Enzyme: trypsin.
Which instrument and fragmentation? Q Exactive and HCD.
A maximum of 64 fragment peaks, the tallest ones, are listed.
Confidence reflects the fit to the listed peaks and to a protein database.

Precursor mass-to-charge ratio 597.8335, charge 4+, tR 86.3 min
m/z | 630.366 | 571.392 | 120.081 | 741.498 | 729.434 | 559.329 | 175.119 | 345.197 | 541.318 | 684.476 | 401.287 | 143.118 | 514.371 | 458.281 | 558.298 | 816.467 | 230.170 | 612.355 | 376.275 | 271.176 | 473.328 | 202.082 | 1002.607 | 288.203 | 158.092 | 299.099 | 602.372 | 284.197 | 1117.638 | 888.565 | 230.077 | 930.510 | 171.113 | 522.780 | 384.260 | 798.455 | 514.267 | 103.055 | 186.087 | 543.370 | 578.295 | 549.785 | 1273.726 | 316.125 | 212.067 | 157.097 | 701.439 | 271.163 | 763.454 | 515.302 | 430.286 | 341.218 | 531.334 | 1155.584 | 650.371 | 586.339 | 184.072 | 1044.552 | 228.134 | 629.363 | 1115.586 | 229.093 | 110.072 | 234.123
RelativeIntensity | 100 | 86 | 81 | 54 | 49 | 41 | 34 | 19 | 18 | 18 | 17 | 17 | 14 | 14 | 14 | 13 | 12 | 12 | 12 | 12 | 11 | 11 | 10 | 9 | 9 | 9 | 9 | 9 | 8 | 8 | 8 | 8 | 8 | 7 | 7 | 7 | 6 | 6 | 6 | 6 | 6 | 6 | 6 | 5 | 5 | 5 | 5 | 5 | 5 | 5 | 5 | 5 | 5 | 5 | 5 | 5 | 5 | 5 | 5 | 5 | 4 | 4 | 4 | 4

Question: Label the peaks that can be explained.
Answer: Imm-F = 120.08, AV-CO internal = 143.12, GV internal = 157.10, y1-NH3 = 158.09, AV internal = 171.11, y1 = 175.12, SN-H2O internal = 184.07, NA internal = 186.09, SN internal = 202.08, AGV internal = 228.13, NN internal = 229.09, DN internal = 230.08, intact tag = 230.17, y2-NH3 = 271.18, LGL internal = 284.20, y2 = 288.20, SNN internal = 316.13, GLGL internal = 341.22, b1 = 345.20, y3-NH3 = 384.26, y3 = 401.29, a2 = 430.29, b2 = 458.28, y4 = 514.37, a3 = 531.33, b3-H2O = 541.32, b3 = 559.33, y5 = 571.39, a4 = 602.37, b4-H2O = 612.36, b4 = 630.37, y6 = 684.48, a5 = 701.44, b5 = 729.43, y7 = 741.50, b6-H2O = 798.46, b6 = 816.47, y8 = 888.57, b7 = 930.51, y9 = 1002.61, b8 = 1044.55, b9 = 1115.59, y10 = 1117.64, b10-NH3 = 1155.58, y12 = 1273.73

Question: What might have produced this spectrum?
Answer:
1. [TMT6plex]-DLTAVSNNAGVDNFGLGLLLR - 0.99